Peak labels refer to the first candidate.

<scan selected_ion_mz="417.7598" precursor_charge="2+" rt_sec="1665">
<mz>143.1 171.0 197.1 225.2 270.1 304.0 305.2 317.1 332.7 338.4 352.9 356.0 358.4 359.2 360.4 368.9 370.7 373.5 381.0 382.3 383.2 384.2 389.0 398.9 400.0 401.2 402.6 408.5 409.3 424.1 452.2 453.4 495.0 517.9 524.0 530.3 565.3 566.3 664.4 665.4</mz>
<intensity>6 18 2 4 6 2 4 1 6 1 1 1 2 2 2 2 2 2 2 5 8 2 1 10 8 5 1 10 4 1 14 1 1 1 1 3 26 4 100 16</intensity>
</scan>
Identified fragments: 143.1 (a2), 171.0 (b2), 270.1 (b3), 305.2 (y3), 332.7 (y6^2), 382.3 (y7^2), 383.2 (b4), 384.2 (b4 M+1), 408.5 (parent-H2O^2), 452.2 (y4), 530.3 (b5), 565.3 (y5), 566.3 (y5 M+1), 664.4 (y6), 665.4 (y6 M+1)
Plausible peptides:
- AVVLFSAK: 0.99
PTMs: none; Elemental formula: C40H67N9O10; Calculated mass: 833.5011 Da; Precursor error: +4.7 ppm; Bond coverage: 5 of 7; Species: Trypanosoma brucei; Observed mass: 833.505 Da

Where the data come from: Taxon: Trypanosoma brucei. The study examines whether the Trypanosoma brucei zinc-finger protein UMSBP2 acts as a chromatin remodeler. Proteins binding UMSBP2 were captured from cell lysate on an affinity column carrying UMSBP2, eluted with high salt, separated by SDS-PAGE, and gel bands were identified by LC-MS/MS. Conditions of this sample: material: cell lysate; treatment: affinity pull-down with TbUMSBP2 bait; extract: high-salt eluate, SDS-PAGE gel band, tryptic digest. Protease: trypsin. Setup: LTQ Orbitrap, CID. Low-resolution MS/MS; allow 0.5 m/z on fragment masses.